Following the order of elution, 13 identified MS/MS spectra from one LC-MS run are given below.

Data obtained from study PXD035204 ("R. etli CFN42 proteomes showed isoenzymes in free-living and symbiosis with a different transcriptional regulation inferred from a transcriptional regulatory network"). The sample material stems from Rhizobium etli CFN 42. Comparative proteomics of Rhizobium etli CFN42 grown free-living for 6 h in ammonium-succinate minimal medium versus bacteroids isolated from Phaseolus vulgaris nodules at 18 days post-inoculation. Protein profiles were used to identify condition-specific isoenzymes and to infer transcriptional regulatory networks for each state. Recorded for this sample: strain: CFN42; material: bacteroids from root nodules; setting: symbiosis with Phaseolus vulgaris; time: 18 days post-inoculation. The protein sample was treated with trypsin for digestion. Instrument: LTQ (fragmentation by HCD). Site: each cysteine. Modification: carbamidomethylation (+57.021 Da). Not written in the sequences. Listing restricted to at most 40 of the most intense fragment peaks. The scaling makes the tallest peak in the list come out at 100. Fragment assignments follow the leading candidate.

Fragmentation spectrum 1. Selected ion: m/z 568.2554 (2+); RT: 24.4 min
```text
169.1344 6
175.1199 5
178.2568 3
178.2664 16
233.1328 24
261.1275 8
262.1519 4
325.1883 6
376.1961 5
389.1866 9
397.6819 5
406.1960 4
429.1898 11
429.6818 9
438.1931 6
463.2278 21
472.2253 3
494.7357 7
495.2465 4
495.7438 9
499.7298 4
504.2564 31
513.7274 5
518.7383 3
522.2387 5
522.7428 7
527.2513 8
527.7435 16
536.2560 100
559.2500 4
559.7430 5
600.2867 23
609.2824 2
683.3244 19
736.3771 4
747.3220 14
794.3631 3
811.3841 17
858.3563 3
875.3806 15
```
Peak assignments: y1 175.1199; a2 233.1328; b2 261.1275; y2 262.1519; b3-CH4SO 325.1883; y3 376.1961; b3 389.1866; y7-CH4SO(2+) 406.1960; y7-H2O(2+) 429.1898; y7-NH3(2+) 429.6818; y7(2+) 438.1931; y4 463.2278; b4-CH4SO 472.2253; y8(2+) 494.7357; parent-CH4SO(2+) 536.2560; parent-H2O(2+) 559.2500; parent-NH3(2+) 559.7430; y5 600.2867; b5-CH4SO 609.2824; y6-CH4SO 683.3244; y6 747.3220; y7-CH4SO 811.3841; y7-NH3 858.3563; y7 875.3806
Candidates, best first:
1) M[+15.9949]LQM[+15.9949]HSNSR, probability 0.99
Monoisotopic mass: 1134.4910 Da; Backbone bonds with an ion: 8 of 8; Species: Rhizobium etli; Residues the ladder does not order: none

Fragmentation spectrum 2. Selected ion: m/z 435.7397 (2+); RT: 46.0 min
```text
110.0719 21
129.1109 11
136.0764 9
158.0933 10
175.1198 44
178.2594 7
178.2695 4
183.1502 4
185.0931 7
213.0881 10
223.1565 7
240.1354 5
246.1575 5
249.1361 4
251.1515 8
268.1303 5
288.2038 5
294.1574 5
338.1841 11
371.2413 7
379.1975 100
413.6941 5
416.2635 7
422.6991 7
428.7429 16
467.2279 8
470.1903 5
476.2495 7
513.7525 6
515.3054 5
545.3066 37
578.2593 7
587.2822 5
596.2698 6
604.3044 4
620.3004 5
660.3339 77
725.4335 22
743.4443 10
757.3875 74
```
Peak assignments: y1-NH3 158.0933; y1 175.1198; a2 183.1502; PD-CO internal 185.0931; PD internal 213.0881; y2 288.2038; y6(2+) 379.1975; y3 416.2635; PDEQ internal 470.1903; y4 545.3066; y5 660.3339; y6 757.3875
Candidates, best first:
1) IPDEQIR, probability 0.99
Monoisotopic mass: 869.4607 Da; Backbone bonds with an ion: 6 of 6; Species: Rhizobium etli; Residues the ladder does not order: none

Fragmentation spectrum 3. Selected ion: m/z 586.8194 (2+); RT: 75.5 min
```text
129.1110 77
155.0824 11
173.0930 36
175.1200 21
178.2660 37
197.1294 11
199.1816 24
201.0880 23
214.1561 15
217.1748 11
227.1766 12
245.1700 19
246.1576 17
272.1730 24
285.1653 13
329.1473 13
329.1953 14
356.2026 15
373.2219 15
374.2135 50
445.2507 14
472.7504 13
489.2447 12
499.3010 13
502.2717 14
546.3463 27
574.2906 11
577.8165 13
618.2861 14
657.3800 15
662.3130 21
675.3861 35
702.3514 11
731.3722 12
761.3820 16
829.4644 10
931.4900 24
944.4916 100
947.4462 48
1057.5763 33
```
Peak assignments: y1 175.1200; a2 214.1561; y2 246.1576; parent-H2O(2+) 577.8165; y6 662.3130; y7 761.3820; y9 931.4900
Candidates, best first:
1) QIGLVAETDAR, probability 0.90
Monoisotopic mass: 1171.6197 Da; Backbone bonds with an ion: 5 of 10; Species: Rhizobium etli; Residues the ladder does not order: Q1-I2, G3-L4, A6-D9

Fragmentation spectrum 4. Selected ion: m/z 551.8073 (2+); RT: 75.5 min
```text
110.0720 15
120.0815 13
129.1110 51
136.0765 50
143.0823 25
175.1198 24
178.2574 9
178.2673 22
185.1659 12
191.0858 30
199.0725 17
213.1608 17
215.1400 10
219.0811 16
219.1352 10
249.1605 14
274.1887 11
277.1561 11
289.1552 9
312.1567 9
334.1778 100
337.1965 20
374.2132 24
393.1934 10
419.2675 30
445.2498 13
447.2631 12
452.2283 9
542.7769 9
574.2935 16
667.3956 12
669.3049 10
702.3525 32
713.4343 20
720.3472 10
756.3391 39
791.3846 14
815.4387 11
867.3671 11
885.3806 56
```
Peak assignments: y1 175.1198; a2 185.1659; b2 213.1608; y7 720.3472; y8 791.3846
Candidates, best first:
1) VLVAGLGNM[+15.9949]GR, probability 0.90
Monoisotopic mass: 1101.5965 Da; Backbone bonds with an ion: 4 of 10; Species: Rhizobium etli; Residues the ladder does not order: V1-L2, G5-G10

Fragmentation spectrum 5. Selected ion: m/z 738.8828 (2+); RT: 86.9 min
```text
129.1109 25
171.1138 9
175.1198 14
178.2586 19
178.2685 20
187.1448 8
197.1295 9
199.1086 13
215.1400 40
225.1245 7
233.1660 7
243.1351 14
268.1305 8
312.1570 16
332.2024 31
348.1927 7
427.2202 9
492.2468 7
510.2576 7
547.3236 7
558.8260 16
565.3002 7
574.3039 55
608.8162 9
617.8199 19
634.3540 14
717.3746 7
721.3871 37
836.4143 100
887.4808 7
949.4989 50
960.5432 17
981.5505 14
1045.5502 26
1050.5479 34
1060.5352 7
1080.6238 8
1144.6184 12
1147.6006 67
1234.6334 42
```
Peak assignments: PT-CO internal 171.1138; y1 175.1198; PT internal 199.1086; a2 215.1400; b2-H2O 225.1245; b2 243.1351; b3-H2O 312.1570; b4 427.2202; b5-H2O 510.2576; y5 547.3236; y11-H2O(2+) 565.3002; y11(2+) 574.3039; y12-H2O(2+) 608.8162; y12(2+) 617.8199; y6 634.3540; y7 721.3871; y8 836.4143; y9 949.4989; y10 1050.5479; y11 1147.6006; y12 1234.6334
Candidates, best first:
1) EISPTIDSSTGTIR, probability 0.99
Monoisotopic mass: 1475.7468 Da; Backbone bonds with an ion: 9 of 13; Species: Rhizobium etli; Residues the ladder does not order: E1-I2, T10-I13

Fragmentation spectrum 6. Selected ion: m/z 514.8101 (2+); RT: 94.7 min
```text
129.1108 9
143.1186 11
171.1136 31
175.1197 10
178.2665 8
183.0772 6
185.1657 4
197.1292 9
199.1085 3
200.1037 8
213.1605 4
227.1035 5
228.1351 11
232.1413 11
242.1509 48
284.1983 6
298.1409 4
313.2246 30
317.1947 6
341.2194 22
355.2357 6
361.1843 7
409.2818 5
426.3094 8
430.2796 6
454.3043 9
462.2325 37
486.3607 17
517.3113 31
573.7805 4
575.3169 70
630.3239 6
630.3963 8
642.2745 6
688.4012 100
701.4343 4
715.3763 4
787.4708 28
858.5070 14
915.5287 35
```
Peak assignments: a2 143.1186; b2 171.1136; y1 175.1197; VL-CO internal 185.1657; VL internal 213.1605; GAV internal 228.1351; y2 232.1413; b3 242.1509; AVL internal 284.1983; a4 313.2246; b4 341.2194; y3 361.1843; a5 426.3094; b5 454.3043; y4 462.2325; y5 575.3169; y6 688.4012; y7 787.4708; y8 858.5070; y9 915.5287
Candidates, best first:
1) LGAVLLTEGR, probability 0.99
Monoisotopic mass: 1027.6026 Da; Backbone bonds with an ion: 9 of 9; Species: Rhizobium etli; Residues the ladder does not order: none

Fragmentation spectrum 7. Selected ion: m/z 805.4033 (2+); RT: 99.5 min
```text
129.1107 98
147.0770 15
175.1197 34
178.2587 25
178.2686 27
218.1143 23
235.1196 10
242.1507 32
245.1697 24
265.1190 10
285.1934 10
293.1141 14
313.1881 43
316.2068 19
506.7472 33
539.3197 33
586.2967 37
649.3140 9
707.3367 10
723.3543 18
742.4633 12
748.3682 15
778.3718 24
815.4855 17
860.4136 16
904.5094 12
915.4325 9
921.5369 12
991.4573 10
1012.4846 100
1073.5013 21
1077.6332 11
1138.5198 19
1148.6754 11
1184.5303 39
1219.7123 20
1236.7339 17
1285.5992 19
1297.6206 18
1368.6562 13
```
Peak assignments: y1 175.1197; b3 242.1507; a4 285.1934; b4 313.1881; y9(2+) 506.7472; y12(2+) 649.3140; y6 707.3367; y7 778.3718; y8 915.4325; y9 1012.4846; y11 1184.5303; y12 1297.6206; y13 1368.6562
Candidates, best first:
1) GAIALGDPHAACGMLR, probability 0.99
Monoisotopic mass: 1608.7865 Da; Backbone bonds with an ion: 8 of 15; Species: Rhizobium etli; Residues the ladder does not order: G1-I3, G6-D7, A11-L15

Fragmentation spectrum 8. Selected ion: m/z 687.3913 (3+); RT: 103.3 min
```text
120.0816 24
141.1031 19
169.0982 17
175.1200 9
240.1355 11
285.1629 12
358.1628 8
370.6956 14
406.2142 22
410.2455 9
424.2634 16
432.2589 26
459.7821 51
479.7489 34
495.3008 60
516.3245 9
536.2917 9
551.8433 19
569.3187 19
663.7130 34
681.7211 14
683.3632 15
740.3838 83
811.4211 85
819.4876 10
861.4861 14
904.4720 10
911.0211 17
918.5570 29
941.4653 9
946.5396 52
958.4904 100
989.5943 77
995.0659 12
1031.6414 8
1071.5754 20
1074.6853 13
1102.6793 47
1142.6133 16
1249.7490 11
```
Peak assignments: immonium F 120.0816; a2 141.1031; b2 169.0982; y1 175.1200; b3 240.1355; y5(2+) 285.1629; y7(2+) 370.6956; y8(2+) 406.2142; b8(2+) 410.2455; y4 432.2589; b9(2+) 459.7821; y9(2+) 479.7489; b10(2+) 495.3008; y10(2+) 536.2917; b11(2+) 551.8433; y5 569.3187; y19(3+) 663.7130; parent-NH3(3+) 681.7211; y6 683.3632; y7 740.3838; y8 811.4211; b8 819.4876; y16(2+) 861.4861; y17(2+) 911.0211; b9 918.5570; y9-NH3 941.4653; y18(2+) 946.5396; y9 958.4904; b10 989.5943; y19(2+) 995.0659; y10 1071.5754; a11 1074.6853; b11 1102.6793; y11 1142.6133; b12 1249.7490
Candidates, best first:
1) APAVNRPLVAIFAGNHGVTR, probability 0.99
Monoisotopic mass: 2059.1439 Da; Backbone bonds with an ion: 14 of 19; Species: Rhizobium etli; Residues the ladder does not order: N5-L8, G17-T19

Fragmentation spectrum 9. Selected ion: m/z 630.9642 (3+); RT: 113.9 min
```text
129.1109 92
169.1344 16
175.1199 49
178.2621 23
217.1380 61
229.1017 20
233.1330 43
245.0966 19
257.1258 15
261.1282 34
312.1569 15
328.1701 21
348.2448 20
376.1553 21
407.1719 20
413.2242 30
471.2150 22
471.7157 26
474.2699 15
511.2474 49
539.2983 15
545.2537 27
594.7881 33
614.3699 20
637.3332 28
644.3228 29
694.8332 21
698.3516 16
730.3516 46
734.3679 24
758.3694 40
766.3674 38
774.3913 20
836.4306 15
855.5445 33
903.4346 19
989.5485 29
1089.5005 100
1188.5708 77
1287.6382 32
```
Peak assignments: y1 175.1199; PM internal 229.1017; a2 233.1330; b2 261.1282; b3-CH4SO 312.1569; PMV internal 328.1701; b3 376.1553; y4 474.2699; y9(2+) 545.2537; y10(2+) 594.7881; y5 637.3332; y11(2+) 644.3228; y13(2+) 758.3694; y6 774.3913; y7 903.4346; y9 1089.5005; y10 1188.5708; y11 1287.6382
Candidates, best first:
1) M[+15.9949]LDPMVVGEEHYEVAR, probability 0.99
Monoisotopic mass: 1889.8652 Da; Backbone bonds with an ion: 10 of 15; Species: Rhizobium etli; Residues the ladder does not order: M1-L2, P4-M5, G8-E9, E13-A15

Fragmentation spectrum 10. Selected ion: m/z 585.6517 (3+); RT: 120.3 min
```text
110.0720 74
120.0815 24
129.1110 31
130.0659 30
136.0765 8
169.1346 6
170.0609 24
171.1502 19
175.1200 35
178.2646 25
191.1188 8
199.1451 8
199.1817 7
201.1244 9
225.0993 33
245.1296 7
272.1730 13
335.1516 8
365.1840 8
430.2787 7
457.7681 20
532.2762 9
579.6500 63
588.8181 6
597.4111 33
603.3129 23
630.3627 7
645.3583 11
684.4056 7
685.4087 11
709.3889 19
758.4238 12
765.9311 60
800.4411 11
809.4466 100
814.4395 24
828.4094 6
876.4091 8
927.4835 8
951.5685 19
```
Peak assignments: immonium H 110.0720; immonium F 120.0815; y1 175.1200; SL internal 201.1244; b2 225.0993; y7(2+) 457.7681; parent-H2O(3+) 579.6500; y9(2+) 588.8181; b10-H2O(2+) 603.3129; y10(2+) 645.3583; y11(2+) 709.3889; y6 758.4238; y12(2+) 765.9311; y13-H2O(2+) 800.4411; y13(2+) 809.4466
Candidates, best first:
1) HSLQIFDRPEMLLR, probability 0.99
Monoisotopic mass: 1753.9298 Da; Backbone bonds with an ion: 8 of 13; Species: Rhizobium etli; Residues the ladder does not order: F6-D7, P9-L13

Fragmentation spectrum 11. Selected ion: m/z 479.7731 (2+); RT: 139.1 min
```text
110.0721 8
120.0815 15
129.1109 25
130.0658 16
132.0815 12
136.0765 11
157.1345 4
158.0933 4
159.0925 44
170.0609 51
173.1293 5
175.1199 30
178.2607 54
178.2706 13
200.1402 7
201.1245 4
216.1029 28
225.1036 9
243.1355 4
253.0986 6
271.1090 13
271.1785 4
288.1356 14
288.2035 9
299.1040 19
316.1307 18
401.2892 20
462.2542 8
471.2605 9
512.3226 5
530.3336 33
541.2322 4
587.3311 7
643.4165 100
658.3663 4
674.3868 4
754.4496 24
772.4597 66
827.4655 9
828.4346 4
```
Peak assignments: y1-NH3 158.0933; immonium W 159.0925; y1 175.1199; EL internal 243.1355; y2-NH3 271.1785; a2 288.1356; y2 288.2035; b2 316.1307; y3 401.2892; parent-NH3(2+) 471.2605; y4-H2O 512.3226; y4 530.3336; y5 643.4165; y6-H2O 754.4496; y6 772.4597
Candidates, best first:
1) WELEILR, probability 0.99
Monoisotopic mass: 957.5284 Da; Backbone bonds with an ion: 6 of 6; Species: Rhizobium etli; Residues the ladder does not order: none

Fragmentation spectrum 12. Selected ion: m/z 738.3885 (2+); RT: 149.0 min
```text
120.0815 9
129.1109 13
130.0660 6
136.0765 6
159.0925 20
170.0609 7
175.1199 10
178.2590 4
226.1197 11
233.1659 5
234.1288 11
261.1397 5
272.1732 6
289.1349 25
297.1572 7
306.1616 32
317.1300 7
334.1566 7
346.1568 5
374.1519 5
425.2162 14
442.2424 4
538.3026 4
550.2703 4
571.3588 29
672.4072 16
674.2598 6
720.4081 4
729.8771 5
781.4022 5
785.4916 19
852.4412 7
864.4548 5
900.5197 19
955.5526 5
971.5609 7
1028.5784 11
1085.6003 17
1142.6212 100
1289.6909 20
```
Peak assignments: immonium F 120.0815; immonium W 159.0925; y1 175.1199; a2 306.1616; b2 334.1566; y5 571.3588; y6 672.4072; parent-NH3(2+) 729.8771; y7 785.4916; y8 900.5197; y9 971.5609; y10 1028.5784; y11 1085.6003; y12 1142.6212; y13 1289.6909
Candidates, best first:
1) WFGGGADLTPVLSR, probability 0.99
Monoisotopic mass: 1474.7569 Da; Backbone bonds with an ion: 10 of 13; Species: Rhizobium etli; Residues the ladder does not order: P10-S13

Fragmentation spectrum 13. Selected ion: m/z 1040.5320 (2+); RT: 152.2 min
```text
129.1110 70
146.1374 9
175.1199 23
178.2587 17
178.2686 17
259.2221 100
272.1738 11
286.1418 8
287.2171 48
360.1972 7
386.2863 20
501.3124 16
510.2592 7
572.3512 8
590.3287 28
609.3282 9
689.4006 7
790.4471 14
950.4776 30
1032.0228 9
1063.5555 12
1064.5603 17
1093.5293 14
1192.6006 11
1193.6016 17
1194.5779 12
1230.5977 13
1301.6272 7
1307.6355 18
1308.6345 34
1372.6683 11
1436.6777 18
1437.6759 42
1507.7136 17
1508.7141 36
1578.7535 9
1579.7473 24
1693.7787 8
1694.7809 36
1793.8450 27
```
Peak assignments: y1 175.1199; b5 510.2592; b6 609.3282; parent-NH3(2+) 1032.0228; y10 1093.5293; y11 1230.5977; y12 1301.6272; y13 1372.6683
Candidates, best first:
1) [-17.0265]-QIVEGVVAAHGAEAEISFNR, probability 0.90
Monoisotopic mass: 2079.0385 Da; Backbone bonds with an ion: 7 of 19; Species: Rhizobium etli; Residues the ladder does not order: Q1-G5, G11-N19